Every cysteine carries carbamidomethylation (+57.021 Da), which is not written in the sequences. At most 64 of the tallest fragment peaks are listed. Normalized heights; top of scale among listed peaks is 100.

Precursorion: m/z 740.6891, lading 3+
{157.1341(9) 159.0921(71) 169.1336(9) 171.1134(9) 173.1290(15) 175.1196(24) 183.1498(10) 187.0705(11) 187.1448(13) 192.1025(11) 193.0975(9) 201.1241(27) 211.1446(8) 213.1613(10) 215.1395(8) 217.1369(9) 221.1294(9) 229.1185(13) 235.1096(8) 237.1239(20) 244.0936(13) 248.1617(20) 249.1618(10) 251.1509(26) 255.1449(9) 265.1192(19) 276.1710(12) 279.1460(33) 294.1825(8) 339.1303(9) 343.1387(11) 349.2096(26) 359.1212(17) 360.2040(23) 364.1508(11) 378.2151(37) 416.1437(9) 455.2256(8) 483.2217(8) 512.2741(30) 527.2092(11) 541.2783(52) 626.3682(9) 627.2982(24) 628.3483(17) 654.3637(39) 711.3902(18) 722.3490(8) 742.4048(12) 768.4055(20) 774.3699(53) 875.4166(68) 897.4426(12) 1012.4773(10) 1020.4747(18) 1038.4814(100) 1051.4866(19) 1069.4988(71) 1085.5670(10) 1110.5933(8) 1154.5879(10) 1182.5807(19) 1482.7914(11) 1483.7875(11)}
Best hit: no reliable match
Precursor neutral mass: 2219.045 Da

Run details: The material is from Bombyx mori. The sample: material: whole animal; time: pupa, day 3 post-pupation; stage: pupa. Peptides were produced with trypsin as the protease. Precursors were fragmented using HCD; instrument: Orbitrap Exploris 480.